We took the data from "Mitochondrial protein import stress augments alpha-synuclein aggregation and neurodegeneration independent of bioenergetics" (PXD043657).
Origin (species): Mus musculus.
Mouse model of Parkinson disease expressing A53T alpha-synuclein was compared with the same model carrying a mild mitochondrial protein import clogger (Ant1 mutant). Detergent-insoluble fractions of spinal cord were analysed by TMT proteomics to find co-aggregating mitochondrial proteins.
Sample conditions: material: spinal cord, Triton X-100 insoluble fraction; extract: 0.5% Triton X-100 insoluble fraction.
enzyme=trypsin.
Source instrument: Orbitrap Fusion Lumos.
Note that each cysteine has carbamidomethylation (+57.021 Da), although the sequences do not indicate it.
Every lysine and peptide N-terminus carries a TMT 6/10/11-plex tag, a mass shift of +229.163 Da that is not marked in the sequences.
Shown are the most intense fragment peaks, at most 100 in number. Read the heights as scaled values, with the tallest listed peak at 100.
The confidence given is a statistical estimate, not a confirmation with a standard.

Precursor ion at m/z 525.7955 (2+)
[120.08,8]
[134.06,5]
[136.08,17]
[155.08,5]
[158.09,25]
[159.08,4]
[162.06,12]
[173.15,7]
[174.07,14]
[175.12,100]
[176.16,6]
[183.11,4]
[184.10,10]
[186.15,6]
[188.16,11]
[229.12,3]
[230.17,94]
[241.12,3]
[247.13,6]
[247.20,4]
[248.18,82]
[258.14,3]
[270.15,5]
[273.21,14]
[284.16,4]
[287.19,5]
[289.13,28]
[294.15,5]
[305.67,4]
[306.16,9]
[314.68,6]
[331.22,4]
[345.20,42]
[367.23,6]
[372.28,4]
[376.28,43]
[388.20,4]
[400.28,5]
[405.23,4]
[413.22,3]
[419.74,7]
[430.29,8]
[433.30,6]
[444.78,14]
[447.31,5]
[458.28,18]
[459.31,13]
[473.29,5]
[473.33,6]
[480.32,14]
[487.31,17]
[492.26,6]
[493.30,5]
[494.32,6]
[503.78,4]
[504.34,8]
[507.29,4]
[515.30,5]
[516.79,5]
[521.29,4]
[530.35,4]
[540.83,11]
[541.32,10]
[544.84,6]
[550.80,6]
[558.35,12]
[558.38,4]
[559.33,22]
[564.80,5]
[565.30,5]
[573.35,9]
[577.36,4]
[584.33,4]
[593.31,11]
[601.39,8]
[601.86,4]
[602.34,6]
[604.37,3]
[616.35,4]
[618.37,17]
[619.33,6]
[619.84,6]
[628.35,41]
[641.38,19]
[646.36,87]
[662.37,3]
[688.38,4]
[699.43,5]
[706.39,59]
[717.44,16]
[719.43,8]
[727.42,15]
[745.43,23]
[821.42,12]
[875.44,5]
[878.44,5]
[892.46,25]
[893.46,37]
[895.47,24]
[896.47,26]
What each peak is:
- 175.12: y1
- 306.16: y2
- 405.23: y3
- 492.26: y4
- 593.31: y5
- 706.39: y6
- 345.20: b1
- 458.28: b2
- 559.33: b3
- 646.36: b4
- 745.43: b5
- 158.09: y1-NH3
- 289.13: y2-NH3
- 388.20: y3-NH3
- 688.38: y6-H2O
- 541.32: b3-H2O
- 628.35: b4-H2O
- 727.42: b5-H2O
- 430.29: a2
- 618.37: a4
- 717.44: a5
- 516.79: parent-H2O++
- 230.17: whole tag
Matches:
1. DLTSVMR [99%]
Mods: only the fixed ones; Elemental formula: C41[13C]4H80N11[15N]O14S; Theoretical neutral mass: 1049.5742 Da; Error: +2.1 ppm; Intensity explained: 47%; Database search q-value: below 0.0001; Organism: Mus musculus; Residues the ladder does not order: none